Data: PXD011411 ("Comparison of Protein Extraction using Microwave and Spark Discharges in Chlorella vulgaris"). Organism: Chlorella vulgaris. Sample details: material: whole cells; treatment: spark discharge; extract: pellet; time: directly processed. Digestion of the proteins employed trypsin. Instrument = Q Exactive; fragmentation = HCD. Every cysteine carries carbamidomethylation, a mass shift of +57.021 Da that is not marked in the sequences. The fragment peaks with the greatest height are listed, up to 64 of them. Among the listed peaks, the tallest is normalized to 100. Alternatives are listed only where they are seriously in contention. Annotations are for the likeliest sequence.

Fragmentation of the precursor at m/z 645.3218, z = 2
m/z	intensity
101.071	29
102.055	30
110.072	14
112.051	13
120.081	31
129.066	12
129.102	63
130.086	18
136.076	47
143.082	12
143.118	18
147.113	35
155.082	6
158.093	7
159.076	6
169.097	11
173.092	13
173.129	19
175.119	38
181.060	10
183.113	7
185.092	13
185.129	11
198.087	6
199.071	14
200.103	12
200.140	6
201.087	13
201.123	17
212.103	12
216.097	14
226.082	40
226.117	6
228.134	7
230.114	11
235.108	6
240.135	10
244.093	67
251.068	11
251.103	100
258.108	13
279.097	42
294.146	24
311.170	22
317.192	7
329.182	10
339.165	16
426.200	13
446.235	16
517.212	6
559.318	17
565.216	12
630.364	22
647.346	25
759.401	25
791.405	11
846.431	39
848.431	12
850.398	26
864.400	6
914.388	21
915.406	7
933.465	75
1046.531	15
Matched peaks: y1 +R at 175.119; y3 +AA at 317.192; y4 +E at 446.235; y5 +L at 559.318; y6 +A at 630.364; y7 +E at 759.401; y8 +S at 846.431; y9 +S at 933.465; b2 +EN at 244.093; y1-NH3 at 158.093; b2-H2O at 226.082; b3-H2O at 339.165; b4-H2O at 426.200; a1 at 102.055; a2 at 216.097; a3 at 329.182
Sequence: ENISSEALEAAR
Assignment confidence: 99%
Also possible: none in contention
Calculated monoisotopic mass: 1288.6259 Da
Precursor error: +2.4 ppm
Organism: Chlorella vulgaris
Observed mass: 1288.629 Da